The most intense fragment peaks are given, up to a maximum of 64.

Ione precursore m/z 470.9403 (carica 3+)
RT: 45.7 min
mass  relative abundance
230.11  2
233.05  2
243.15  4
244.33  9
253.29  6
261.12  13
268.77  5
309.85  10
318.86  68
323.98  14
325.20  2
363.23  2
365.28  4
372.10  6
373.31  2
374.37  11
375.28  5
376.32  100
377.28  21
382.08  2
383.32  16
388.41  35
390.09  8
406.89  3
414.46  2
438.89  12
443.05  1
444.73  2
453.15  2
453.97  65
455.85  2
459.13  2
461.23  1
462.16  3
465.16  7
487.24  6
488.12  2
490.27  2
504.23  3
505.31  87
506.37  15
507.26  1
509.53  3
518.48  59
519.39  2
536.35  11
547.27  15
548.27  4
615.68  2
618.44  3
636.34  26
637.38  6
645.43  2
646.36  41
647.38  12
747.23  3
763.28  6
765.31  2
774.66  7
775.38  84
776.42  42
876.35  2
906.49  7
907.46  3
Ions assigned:
  376.32 y1 +K[TMT6plex]
  505.31 y2 +E
  253.29 y2^2
  636.34 y3 +M
  318.86 y3^2
  383.32 y4^2 +E
  490.27 b2 +[TMT6plex]-FL
  547.27 b3 +G
  646.36 b4 +V
  323.98 b4^2
  775.38 b5 +E
  388.41 b5^2
  906.49 b6 +M
  453.97 b6^2
  518.48 b7^2 +E
  487.24 y2-18
  374.37 y4-18^2
  488.12 y2-18 isotope
  506.37 y2 isotope
  548.27 b3 isotope
  637.38 y3 isotope
  647.38 b4 isotope
  776.42 b5 isotope
  907.46 b6 isotope
Top hit: [TMT6plex]-FLGVEMEK[TMT6plex]
Confidence: 99%
Mods: a TMT 6/10/11-plex tag on the N-terminus and a TMT 6/10/11-plex tag on K8; Mass error: -0.2 ppm; Explained intensity: 80%; Bond coverage: 6 of 7; Protein's organism: Homo sapiens; Order not shown by the fragments: F1-L2

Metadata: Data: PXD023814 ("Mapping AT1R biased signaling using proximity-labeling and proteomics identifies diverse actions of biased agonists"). The sample material stems from Homo sapiens. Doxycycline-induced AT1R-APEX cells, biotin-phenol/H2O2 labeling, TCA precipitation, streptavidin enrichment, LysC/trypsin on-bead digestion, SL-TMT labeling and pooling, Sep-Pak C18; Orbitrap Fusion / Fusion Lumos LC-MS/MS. Sample details: material: cells (streptavidin-enriched proximity-labeled proteins); genotype: doxycycline-inducible AT1R-APEX overexpression; extract: biotin-streptavidin enrichment; method: TMT multiplexed labeling, Orbitrap. Digest: trypsin. Fragmentation method: CID. The fragment scans are low resolution (about ±0.5 m/z).